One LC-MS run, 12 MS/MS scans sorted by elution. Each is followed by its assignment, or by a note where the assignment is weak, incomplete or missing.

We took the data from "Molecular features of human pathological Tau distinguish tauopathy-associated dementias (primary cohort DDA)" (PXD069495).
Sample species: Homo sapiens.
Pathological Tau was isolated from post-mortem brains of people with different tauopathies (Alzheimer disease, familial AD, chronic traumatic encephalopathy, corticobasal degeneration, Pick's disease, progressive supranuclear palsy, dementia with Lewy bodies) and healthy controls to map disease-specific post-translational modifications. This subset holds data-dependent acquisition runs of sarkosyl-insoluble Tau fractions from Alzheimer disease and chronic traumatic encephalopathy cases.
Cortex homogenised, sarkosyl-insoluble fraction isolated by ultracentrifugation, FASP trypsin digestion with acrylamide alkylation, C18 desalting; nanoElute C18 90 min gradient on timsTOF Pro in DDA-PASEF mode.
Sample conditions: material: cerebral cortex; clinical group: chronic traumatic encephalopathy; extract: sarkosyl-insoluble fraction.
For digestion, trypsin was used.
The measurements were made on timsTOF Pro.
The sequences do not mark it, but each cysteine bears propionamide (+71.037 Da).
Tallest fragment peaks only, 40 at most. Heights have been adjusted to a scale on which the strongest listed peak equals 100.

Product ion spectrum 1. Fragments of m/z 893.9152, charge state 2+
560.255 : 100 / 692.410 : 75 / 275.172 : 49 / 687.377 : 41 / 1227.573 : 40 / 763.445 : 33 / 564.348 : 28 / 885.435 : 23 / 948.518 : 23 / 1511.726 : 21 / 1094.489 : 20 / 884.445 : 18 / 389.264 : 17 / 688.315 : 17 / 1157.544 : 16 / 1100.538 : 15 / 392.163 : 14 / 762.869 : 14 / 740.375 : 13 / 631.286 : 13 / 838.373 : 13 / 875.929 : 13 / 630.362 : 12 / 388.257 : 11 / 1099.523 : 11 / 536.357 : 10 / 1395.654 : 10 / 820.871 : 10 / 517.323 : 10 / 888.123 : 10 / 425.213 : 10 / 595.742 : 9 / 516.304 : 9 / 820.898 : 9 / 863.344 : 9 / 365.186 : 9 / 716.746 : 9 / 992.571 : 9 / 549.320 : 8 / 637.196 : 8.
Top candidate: SGSHTVAVM[Oxidation]NVGAPAAGMN
Certainty: about even, 60%
Competing matches: none
Peak labels: {"560.255": "y6", "1227.573": "b13", "688.315": "y8", "392.163": "y4", "631.286": "y7", "1099.523": "b11", "1395.654": "b15", "425.213": "int SHTV"}

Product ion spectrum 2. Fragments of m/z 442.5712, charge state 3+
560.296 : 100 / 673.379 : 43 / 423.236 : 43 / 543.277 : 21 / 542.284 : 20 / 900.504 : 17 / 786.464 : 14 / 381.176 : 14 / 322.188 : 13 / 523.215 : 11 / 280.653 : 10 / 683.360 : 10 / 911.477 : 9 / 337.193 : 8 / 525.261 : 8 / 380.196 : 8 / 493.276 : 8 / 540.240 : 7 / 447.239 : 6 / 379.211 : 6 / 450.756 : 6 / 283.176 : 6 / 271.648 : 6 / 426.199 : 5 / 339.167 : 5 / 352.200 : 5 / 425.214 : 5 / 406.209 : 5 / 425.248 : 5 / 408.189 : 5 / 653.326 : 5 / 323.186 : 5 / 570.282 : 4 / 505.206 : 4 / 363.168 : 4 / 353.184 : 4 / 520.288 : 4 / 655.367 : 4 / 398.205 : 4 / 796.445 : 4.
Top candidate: DNT[Dehydrated]INLIHTFR
Certainty: about even, 55%
Competing matches: D[Dehydrated]NTINLIHTFR (less likely, 35%)
Taxon: Homo sapiens
Peak labels under the best match: {"560.296": "y4", "673.379": "y5", "423.236": "y3", "542.284": "y4-H2O", "900.504": "y7", "786.464": "y6", "322.188": "y2", "523.215": "b5-NH3", "280.653": "y4++", "337.193": "y5++", "540.240": "b5", "450.756": "y7++", "271.648": "y4-H2O++", "426.199": "b4", "352.200": "int IHT", "425.214": "int NT[Dehydrated]IN", "406.209": "y3-NH3", "408.189": "b4-H2O", "653.326": "b6", "655.367": "y5-H2O", "398.205": "a4"}

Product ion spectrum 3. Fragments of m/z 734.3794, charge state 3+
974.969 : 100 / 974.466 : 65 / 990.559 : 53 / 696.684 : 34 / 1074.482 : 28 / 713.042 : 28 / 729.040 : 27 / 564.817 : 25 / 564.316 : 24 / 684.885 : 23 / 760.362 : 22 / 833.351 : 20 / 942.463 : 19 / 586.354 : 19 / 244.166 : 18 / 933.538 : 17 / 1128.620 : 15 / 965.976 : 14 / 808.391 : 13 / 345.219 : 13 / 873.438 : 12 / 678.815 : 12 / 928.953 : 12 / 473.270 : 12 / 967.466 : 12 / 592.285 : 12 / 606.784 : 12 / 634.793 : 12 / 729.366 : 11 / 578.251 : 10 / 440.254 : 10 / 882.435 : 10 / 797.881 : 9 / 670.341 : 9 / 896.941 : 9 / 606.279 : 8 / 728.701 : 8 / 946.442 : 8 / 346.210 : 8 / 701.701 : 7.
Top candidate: [Formyl]-LKGEMMDLQHGSLFLQTPK
Certainty: more likely than not, 75%
Competing matches: none
Peak labels: {"990.559": "y9", "1074.482": "b9", "564.817": "y10++ isotope", "564.316": "y10++", "684.885": "y12++", "833.351": "b7", "586.354": "y5", "244.166": "y2", "933.538": "y8", "808.391": "b14++", "345.219": "y3", "873.438": "y15++", "928.953": "b16++", "473.270": "y4", "606.784": "b10++ isotope", "634.793": "b11++", "606.279": "b10++", "728.701": "precursor-NH3+++", "946.442": "b8"}

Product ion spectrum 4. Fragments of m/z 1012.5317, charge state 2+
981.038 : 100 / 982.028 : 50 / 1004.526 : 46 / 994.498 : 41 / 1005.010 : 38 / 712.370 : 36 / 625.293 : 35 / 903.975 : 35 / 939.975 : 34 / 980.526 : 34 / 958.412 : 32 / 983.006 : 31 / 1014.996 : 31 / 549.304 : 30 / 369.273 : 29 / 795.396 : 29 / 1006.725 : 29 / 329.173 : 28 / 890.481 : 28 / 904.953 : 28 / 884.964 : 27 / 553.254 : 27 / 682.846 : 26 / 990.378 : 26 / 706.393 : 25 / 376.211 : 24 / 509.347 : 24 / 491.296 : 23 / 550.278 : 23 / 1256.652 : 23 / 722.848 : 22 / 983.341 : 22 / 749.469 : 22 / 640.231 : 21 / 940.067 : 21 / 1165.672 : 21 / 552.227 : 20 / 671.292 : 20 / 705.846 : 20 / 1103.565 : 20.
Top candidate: PIAIRPTSETVM[Oxidation]YPAYAK
Certainty: more likely than not, 70%
Competing matches: none
Peak labels: {"712.370": "y6", "903.975": "b16++", "549.304": "y5", "749.469": "b7", "1165.672": "b11"}

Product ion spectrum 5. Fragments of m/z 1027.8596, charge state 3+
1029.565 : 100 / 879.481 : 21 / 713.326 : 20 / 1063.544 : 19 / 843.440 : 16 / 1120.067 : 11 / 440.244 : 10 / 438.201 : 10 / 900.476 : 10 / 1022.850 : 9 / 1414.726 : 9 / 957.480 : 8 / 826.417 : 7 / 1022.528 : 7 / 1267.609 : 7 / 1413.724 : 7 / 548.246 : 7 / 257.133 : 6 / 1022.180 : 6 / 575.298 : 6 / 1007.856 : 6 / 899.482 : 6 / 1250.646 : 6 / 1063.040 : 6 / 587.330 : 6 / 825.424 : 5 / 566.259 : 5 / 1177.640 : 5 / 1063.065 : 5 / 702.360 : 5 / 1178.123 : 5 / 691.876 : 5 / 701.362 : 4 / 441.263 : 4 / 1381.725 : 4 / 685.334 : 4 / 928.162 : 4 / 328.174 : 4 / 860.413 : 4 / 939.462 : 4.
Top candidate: QQPTQFINPETPGYVGFANLPN[Deamidated]QVHRK
Certainty: less likely, 20%
Competing matches: QQPTQFINPETPGYVGFANLPNQVHR[Deamidated]K (less likely, 10%); QQPTQFINPETPGYVGFANLPNQ[Deamidated]VHRK (less likely, 5%)
Peak labels under the best match: {"879.481": "y7", "713.326": "b6-NH3", "843.440": "b7", "1120.067": "y20++", "440.244": "y7++", "438.201": "b4-NH3", "957.480": "b8", "826.417": "b7-NH3", "1267.609": "b11-NH3", "1022.180": "precursor-NH3+++", "899.482": "y16++", "1063.040": "y19++", "825.424": "b7-H2O", "566.259": "b5-NH3", "1177.640": "y10", "701.362": "int PTQFIN", "1381.725": "y12", "939.462": "b8-H2O"}

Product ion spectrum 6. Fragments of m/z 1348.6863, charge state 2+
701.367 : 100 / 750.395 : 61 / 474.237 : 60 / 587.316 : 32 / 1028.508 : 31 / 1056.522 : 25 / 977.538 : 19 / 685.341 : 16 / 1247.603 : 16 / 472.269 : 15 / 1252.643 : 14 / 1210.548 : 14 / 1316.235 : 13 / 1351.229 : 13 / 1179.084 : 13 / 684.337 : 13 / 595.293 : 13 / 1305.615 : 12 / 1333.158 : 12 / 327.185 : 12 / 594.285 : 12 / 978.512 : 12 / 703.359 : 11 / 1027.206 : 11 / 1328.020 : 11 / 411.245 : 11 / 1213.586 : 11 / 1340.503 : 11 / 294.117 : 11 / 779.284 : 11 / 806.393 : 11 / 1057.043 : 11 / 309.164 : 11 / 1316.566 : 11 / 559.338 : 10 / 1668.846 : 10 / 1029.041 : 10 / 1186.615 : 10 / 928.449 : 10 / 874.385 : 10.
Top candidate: PTQFINPETPGYVGFANLPNQVHR
Certainty: highly likely, 90%
Competing matches: none
Elemental formula: C123H182N34O35; Monoisotopic mass: 2695.3507 Da; Explained intensity: 49%; Taxon: Homo sapiens
Peak labels: {"701.367": "b6", "750.395": "y6", "474.237": "b4", "587.316": "b5", "1028.508": "b9", "977.538": "y8", "1252.643": "y11", "684.337": "b6-NH3", "411.245": "y3", "1668.846": "y15"}

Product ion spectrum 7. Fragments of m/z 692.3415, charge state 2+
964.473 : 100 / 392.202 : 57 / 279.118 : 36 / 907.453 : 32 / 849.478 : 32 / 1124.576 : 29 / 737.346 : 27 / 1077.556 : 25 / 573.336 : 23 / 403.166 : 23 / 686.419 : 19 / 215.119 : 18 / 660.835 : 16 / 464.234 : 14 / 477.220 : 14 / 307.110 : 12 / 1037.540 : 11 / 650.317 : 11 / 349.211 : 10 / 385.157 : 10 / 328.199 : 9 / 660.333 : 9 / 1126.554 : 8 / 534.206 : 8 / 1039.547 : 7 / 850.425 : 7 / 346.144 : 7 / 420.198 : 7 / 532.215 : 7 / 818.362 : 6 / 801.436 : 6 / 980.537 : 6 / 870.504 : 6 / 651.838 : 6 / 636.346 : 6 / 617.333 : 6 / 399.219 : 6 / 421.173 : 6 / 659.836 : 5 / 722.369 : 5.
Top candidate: [Formyl]-MFIGGLSWDTTK
Certainty: highly likely, 85%
Competing matches: none
Elemental formula: C63H94N14O19S; Monoisotopic mass: 1382.6540 Da; Explained intensity: 54%; Taxon: Homo sapiens
Peak labels: {"964.473": "y9", "392.202": "a3", "279.118": "a2", "907.453": "y8", "737.346": "y6", "1077.556": "y10", "464.234": "y4", "477.220": "b4", "307.110": "b2", "650.317": "y5", "349.211": "y3", "850.425": "y7", "420.198": "b3"}

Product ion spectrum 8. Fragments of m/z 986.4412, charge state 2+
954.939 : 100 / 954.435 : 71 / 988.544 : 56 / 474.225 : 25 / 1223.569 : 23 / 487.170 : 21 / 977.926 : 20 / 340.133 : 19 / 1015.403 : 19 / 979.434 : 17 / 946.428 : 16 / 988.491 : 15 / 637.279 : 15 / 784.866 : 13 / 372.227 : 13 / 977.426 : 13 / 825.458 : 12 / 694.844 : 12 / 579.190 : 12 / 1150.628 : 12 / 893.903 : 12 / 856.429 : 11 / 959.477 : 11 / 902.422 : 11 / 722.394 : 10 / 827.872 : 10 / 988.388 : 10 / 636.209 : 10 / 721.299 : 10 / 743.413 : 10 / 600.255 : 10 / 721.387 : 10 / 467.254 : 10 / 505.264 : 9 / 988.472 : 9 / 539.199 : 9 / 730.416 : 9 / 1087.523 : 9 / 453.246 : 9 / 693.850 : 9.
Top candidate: GMESCGIHETTFNSIM[Oxidation]K
Certainty: more likely than not, 75%
Competing matches: none
Peak labels: {"954.939": "precursor-CH4SO++ isotope", "954.435": "precursor-CH4SO++", "1223.569": "y10", "977.926": "precursor-NH3++", "1015.403": "b9", "977.426": "precursor-H2O++", "579.190": "b5", "856.429": "y7", "827.872": "y14++", "636.209": "b6", "600.255": "b11-H2O++"}

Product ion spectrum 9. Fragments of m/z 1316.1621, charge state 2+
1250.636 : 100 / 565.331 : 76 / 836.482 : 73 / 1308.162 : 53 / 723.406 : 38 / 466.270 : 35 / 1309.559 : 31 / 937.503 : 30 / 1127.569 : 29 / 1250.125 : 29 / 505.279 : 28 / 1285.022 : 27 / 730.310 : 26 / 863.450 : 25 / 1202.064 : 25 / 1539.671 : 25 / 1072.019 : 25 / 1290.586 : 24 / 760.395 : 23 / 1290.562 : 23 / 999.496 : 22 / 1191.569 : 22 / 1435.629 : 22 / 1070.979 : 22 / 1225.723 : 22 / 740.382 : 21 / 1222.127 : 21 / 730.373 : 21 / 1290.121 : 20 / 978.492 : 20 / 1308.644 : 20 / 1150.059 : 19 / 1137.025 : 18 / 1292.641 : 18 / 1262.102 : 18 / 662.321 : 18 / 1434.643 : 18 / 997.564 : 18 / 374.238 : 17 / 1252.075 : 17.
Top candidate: TVPPAVTGITFLSGGQSEEEASINLN
Certainty: highly likely, 85%
Competing matches: none
Elemental formula: C114H183N29O42; Monoisotopic mass: 2630.3075 Da; Explained intensity: 25%; Taxon: Homo sapiens
Peak labels: {"565.331": "b6", "836.482": "b9", "723.406": "b8", "466.270": "b5", "1290.586": "y12", "760.395": "y7", "1434.643": "y14"}

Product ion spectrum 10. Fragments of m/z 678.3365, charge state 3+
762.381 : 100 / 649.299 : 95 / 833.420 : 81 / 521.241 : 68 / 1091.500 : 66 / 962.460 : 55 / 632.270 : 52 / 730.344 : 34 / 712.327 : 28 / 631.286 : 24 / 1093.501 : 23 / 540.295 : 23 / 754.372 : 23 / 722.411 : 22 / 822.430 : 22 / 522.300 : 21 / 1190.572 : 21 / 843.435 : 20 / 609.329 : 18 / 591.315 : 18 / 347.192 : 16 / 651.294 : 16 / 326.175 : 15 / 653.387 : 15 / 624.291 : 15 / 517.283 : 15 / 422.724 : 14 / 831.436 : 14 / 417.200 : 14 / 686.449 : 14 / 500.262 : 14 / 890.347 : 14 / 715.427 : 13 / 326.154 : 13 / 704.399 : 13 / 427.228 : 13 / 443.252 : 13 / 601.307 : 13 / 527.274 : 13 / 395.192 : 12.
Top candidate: ICP[Oxidation]VETLVEEAIQCAEK
Certainty: more likely than not, 70%
Competing matches: none
Peak labels: {"762.381": "y6", "649.299": "y5", "833.420": "y7", "521.241": "y4", "1091.500": "y9", "962.460": "y8", "632.270": "y5-NH3", "730.344": "b6", "712.327": "b6-H2O", "631.286": "y5-H2O", "1190.572": "y10", "843.435": "b7", "347.192": "y3", "443.252": "int VETL"}

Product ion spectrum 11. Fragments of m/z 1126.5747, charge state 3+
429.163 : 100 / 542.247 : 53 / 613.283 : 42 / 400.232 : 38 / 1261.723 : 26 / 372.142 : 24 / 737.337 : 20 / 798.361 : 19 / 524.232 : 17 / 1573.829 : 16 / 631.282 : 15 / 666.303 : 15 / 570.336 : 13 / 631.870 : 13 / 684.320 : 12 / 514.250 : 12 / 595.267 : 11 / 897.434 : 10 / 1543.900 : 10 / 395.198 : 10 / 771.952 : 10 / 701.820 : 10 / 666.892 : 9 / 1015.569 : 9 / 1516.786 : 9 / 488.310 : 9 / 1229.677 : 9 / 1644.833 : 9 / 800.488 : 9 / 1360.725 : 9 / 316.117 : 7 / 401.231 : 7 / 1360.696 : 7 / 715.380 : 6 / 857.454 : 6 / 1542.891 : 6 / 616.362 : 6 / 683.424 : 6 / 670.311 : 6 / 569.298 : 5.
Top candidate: TN[Deamidated]SICDGAAAAAAAAAAASGFPLAPEPAALLAVPGAR
Certainty: about even, 50%
Competing matches: none
Peak labels: {"400.232": "y4", "1261.723": "y13", "570.336": "y6", "1543.900": "y16 isotope", "771.952": "y16++", "666.892": "y14++", "1015.569": "y22-NH3++", "1542.891": "y16", "683.424": "y7"}

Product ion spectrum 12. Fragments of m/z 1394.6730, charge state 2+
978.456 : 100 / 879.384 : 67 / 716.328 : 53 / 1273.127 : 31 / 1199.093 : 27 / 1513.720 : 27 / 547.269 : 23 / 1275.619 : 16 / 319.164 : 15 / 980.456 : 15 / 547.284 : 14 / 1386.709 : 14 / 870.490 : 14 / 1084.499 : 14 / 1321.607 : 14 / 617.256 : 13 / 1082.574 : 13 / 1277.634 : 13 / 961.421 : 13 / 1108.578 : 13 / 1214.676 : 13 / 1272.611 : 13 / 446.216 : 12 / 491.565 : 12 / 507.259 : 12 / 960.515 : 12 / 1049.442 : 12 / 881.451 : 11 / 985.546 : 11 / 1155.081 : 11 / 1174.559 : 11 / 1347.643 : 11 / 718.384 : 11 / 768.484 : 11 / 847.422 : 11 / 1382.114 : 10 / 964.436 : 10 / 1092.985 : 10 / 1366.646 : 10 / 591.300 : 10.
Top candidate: DQFPEVYVPTVFEN[Deamidated]YIADIEVDGK
Certainty: less likely, 30%
Competing matches: none
Peak labels: {"978.456": "b8", "879.384": "b7", "716.328": "b6", "1273.127": "y22++", "1513.720": "y13", "547.269": "y5", "1275.619": "b11", "319.164": "y3", "617.256": "b5", "961.421": "b8-NH3", "1366.646": "y12"}